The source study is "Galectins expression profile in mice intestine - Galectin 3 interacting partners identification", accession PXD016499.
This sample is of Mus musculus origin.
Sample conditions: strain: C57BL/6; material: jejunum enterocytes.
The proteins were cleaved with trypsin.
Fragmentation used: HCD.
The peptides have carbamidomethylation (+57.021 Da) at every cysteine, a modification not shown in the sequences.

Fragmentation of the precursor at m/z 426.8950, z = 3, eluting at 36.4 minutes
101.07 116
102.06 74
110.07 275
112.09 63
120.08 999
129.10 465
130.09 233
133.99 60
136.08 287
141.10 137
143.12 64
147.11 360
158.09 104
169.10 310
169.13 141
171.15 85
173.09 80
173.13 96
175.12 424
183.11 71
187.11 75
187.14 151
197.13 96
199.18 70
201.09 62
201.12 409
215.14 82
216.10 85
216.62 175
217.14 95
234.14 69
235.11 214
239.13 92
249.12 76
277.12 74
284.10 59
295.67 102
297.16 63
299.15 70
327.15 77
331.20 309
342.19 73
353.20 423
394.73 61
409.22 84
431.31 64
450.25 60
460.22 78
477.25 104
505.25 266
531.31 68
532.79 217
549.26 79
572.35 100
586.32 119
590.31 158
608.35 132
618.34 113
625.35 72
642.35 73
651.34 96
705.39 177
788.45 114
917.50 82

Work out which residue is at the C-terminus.
Arginine, written R.

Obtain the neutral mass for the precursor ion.
The expression (m/z − 1.00728) × 3 evaluates to 1277.663 Da.

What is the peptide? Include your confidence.
VDFEDEIKKR, probability 99%

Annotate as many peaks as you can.
102.06 [immonium E], 112.09 [immonium R-NH3], 120.08 [immonium F], 158.09 [y1-NH3], 175.12 [y1], 187.11 [a2], 394.73 [y6++], 431.31 [y3], 450.25 [y7-H2O++], 532.79 [y8++], 788.45 [y6], 917.50 [y7]

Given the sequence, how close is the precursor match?
The calculated m/z equals 426.8945; accordingly, the error equals +1.3 ppm.

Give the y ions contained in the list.
y1, y3, y6, y7 and y8.